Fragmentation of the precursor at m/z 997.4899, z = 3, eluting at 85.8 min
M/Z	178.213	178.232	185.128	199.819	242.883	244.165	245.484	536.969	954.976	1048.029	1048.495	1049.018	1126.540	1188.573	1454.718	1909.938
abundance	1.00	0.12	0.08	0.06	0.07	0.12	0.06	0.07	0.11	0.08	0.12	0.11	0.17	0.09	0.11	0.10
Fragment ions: 244.17 (y2 +PK), 1126.54 (y8), 1454.72 (y11 +SLQ), 954.98 (y15^2), 1048.03 (y16^2 +W), 185.13 (b2 +AL)
Proposed sequence: ALGTPNNEVWPEVESLQDYK[GG]NTFPK [good]
Modified residues: a diglycine remnant of ubiquitin on K20
Elemental formula: C134H200N34O44
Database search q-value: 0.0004
Protein match: Cyclin-dependent kinase 1 (CDK1, P06493)
Stretches of unproven order: A1-L2, G3-V9, P11-E14, S15-Q17, D18-F23, P24-K25

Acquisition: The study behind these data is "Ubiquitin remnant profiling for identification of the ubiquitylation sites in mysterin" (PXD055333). The sample material stems from Homo sapiens. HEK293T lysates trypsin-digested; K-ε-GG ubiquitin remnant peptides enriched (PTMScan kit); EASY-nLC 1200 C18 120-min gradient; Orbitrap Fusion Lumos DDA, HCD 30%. Recorded for this sample: strain: HEK293T; material: cells; genotype: mysterin RZ finger mutant (H4509A) overexpression; extract: K-ε-GG ubiquitin remnant peptide enrichment. Proteolytic enzyme: trypsin. Instrument and fragmentation method: Orbitrap Fusion Lumos, HCD.